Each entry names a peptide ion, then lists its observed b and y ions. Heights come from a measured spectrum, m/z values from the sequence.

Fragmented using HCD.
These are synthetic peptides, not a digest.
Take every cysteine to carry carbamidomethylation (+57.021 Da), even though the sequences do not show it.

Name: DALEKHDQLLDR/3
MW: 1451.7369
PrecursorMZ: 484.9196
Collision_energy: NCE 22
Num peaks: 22
175.119 10 y1
187.071 26 b2
290.146 5 y2
300.155 7 b3
347.680 2 b6 2+
380.203 2 y6 2+
403.230 19 y3
405.193 20 b7 2+
429.198 5 b4
448.733 9 y7 2+
469.222 16 b8 2+
512.780 23 y8 2+
516.314 16 y4
525.764 11 b9 2+
557.293 2 b5
577.302 55 y9 2+
582.306 2 b10 2+
633.844 100 y10 2+
639.820 15 b11 2+
644.373 11 y5
809.379 2 b7
896.458 7 y7

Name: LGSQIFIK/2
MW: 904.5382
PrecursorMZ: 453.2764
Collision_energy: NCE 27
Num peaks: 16
147.113 15 y1
171.113 22 b2
258.145 3 b3
260.197 8 y2
324.708 1 y5 2+
368.224 2 y6 2+
386.203 6 b4
396.734 1 y7 2+
407.265 15 y3
499.287 2 b5
520.349 13 y4
646.356 6 b6
648.408 7 y5
735.440 40 y6
759.440 1 b7
792.461 100 y7

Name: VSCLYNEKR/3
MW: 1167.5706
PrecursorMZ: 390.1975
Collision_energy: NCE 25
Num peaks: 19
152.111 1 y2 2+
175.119 7 y1
187.108 10 b2
216.632 1 y3 2+
273.653 1 y4 2+
303.214 13 y2
347.138 1 b3
355.185 8 y5 2+
411.727 17 y6 2+
432.257 4 y3
460.222 1 b4
491.742 42 y7 2+
497.737 1 b8 2+
535.258 100 y8 2+
546.299 18 y4
623.286 1 b5
709.363 32 y5
822.447 19 y6
982.477 1 y7

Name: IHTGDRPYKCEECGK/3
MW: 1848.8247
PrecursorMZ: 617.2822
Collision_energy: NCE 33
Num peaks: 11
147.113 6 y1
204.134 12 y2
251.150 48 b2
352.198 6 b3
364.165 16 y3
585.750 4 y9 2+
663.800 9 y10 2+
749.824 17 y12 2+
800.348 100 y13 2+
868.878 8 y14 2+
1170.492 8 y9

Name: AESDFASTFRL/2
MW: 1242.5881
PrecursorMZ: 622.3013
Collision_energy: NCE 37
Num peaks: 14
132.102 2 y1
201.087 73 b2
288.119 7 b3
288.203 7 y2
403.146 9 b4
435.271 11 y3
536.319 20 y4
550.214 1 b5
623.351 82 y5
694.388 100 y6
841.457 72 y7
956.484 30 y8
1043.516 83 y9
1172.558 2 y10

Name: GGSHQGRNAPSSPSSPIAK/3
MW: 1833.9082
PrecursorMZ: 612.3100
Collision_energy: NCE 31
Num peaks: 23
147.113 55 y1
218.150 71 y2
339.141 29 b4
350.205 17 y7 2+
397.686 18 b8 2+
428.287 15 y4
433.205 100 b9 2+
467.200 19 b5
481.731 22 b10 2+
485.764 46 y10 2+
525.247 30 b11 2+
568.763 50 b12 2+
684.865 75 y14 2+
699.404 50 y7
704.322 67 b15 2+
748.894 74 y15 2+
752.848 22 b16 2+
786.436 25 y8
809.390 63 b17 2+
844.909 17 b18 2+
865.402 36 b9
873.468 42 y9
970.520 61 y10

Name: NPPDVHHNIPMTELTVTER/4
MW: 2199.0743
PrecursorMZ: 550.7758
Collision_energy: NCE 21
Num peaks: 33
175.119 4 y1
203.108 2 y3 2+
212.103 6 b2
252.642 8 y4 2+
303.166 13 y5 2+
304.162 8 y2
359.708 13 y6 2+
374.521 1 b10 3+
405.209 60 y3
424.183 2 b4
451.884 2 b12 3+
474.753 1 y8 2+
494.898 6 b13 3+
504.278 57 y4
512.752 13 b9 2+
523.251 1 b5
532.593 3 b14 3+
561.278 8 b10 2+
566.275 13 b15 3+
588.800 4 y10 2+
605.325 76 y5
626.798 17 b11 2+
632.981 2 b17 3+
660.310 3 b6
663.667 6 y17 3+
677.322 12 b12 2+
718.409 18 y6
741.843 100 b13 2+
798.385 33 b14 2+
847.452 4 y7
848.909 8 b15 2+
948.500 2 y8
1024.496 9 b9

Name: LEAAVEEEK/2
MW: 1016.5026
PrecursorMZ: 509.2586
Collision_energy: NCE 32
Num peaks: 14
147.113 11 y1
243.134 59 b2
276.155 9 y2
314.171 13 b3
317.158 1 y5 2+
385.208 4 b4
388.195 1 y7 2+
405.198 9 y3
452.717 1 y8 2+
534.241 19 y4
633.309 21 y5
704.346 25 y6
775.383 100 y7
904.426 22 y8

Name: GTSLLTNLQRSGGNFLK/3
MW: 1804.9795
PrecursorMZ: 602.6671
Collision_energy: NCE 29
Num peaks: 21
147.113 6 y1
159.076 7 b2
246.108 2 b3
260.197 3 y2
359.193 3 b4
439.746 3 y8 2+
472.277 2 b5
503.775 5 y9 2+
560.317 5 y10 2+
573.324 1 b6
578.330 1 y5
617.339 19 y11 2+
635.351 1 y6
667.862 97 y12 2+
722.383 3 y7
724.404 100 y13 2+
780.946 22 y14 2+
824.462 47 y15 2+
878.484 1 y8
1006.543 1 y9
1334.718 1 y12

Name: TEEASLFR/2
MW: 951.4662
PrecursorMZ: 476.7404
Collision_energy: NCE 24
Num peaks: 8
175.119 9 y1
231.098 67 b2
322.187 8 y2
360.140 16 b3
522.303 23 y4
593.341 39 y5
722.383 100 y6
851.426 7 y7